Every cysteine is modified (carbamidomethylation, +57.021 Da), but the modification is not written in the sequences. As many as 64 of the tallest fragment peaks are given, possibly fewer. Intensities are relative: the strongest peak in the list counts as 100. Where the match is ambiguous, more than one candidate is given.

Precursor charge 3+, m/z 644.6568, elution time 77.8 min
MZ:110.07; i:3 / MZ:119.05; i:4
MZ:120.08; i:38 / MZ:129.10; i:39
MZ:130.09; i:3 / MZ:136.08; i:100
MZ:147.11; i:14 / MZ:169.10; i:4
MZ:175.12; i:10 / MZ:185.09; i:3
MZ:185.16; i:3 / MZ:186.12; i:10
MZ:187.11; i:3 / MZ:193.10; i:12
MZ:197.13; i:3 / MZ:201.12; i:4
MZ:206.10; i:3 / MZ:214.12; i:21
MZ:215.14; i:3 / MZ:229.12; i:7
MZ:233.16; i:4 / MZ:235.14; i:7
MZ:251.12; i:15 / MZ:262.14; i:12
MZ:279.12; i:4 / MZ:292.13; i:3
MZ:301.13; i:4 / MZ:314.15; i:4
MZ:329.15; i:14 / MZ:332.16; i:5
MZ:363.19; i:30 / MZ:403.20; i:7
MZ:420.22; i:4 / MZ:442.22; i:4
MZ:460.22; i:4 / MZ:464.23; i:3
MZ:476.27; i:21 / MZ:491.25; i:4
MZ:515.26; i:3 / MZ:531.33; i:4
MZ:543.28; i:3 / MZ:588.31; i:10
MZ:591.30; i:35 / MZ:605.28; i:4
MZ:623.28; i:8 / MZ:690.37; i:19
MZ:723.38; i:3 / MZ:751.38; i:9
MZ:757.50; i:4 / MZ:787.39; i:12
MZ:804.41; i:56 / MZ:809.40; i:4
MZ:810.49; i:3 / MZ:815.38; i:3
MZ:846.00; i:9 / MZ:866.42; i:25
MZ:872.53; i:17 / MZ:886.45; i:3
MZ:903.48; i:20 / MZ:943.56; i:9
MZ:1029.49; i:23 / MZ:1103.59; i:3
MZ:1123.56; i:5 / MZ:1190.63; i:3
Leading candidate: MFKPSFAGYVNVDLTDK - 99%
Molecular formula: C89H134N20O26S
Share of listed intensity explained: 79%
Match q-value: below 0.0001
Source protein: Beta-fructofuranosidase (A0A3Q7IMP2)
Location: 492-508
Order taken from the database: M1-F2, K3-S5, F6-A7, V12-D13
Explained peaks:
120.08 → Imm-F
129.10 → y1-18
130.09 → y1-17
136.08 → Imm-Y
147.11 → y1
185.09 → internal PS
186.12 → internal VN-28
197.13 → internal LT-18
201.12 → internal DL-28
214.12 → internal VN
215.14 → internal LT
229.12 → internal DL
251.12 → a2
262.14 → y2
279.12 → b2
292.13 → internal AGY
314.15 → internal PSF-18
329.15 → internal NVD
332.16 → internal PSF
363.19 → y3
403.20 → internal PSFA
460.22 → internal PSFAG
476.27 → y4
591.30 → b5
623.28 → internal PSFAGY
690.37 → y6
787.39 → y7-17
804.41 → y7
809.40 → b7
866.42 → b8
886.45 → y8-17
903.48 → y8
1029.49 → b9
1123.56 → y10

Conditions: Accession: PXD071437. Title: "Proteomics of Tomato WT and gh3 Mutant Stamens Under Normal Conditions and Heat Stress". The analysed material came from Solanum lycopersicum. Experimental condition: strain: Micro-Tom; material: stamens from 10 mm floral buds. Digestion of the proteins employed trypsin. The instrument used was Q Exactive.